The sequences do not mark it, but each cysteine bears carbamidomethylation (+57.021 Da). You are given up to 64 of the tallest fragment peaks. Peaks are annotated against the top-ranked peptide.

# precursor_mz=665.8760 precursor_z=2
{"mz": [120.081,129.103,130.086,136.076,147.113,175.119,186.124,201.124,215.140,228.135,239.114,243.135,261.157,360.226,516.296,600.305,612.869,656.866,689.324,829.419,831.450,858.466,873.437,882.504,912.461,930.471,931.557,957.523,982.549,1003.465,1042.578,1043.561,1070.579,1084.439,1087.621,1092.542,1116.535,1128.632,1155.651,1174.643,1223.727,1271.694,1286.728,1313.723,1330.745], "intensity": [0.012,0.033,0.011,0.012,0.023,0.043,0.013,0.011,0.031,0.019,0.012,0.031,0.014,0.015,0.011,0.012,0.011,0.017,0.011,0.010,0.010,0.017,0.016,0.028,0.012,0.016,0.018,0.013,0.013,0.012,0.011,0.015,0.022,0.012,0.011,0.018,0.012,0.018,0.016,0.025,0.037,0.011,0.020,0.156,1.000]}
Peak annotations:
175.119 y1
600.305 b5
656.866 precursor-H2O²⁺
829.419 b7
912.461 b8-H2O
930.471 b8
931.557 y8
1042.578 y9-H2O
1043.561 b9
1174.643 y10
1330.745 precursor
ID: RNESLTQTLLR
Match probability: 90%
Formula: C55H99N19O19
Intensity explained: 62%
Protein match: Coiled-coil domain-containing protein 40 (g.30339, A0A1B6F188)
Protein positions: 311-321
Observed mass: 1329.737 Da
Residues whose order the peaks leave open: N2-E3, S4-L5, T6-Q7

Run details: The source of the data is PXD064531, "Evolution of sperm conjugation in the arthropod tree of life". Recorded for this sample: organism: Cuerna striata; material: spermatostyles (pooled from several males); extract: SDS-PAGE gel slice, in-gel tryptic digest; fraction: gel slice 2. Protease used: trypsin. Source instrument: Orbitrap Fusion Lumos.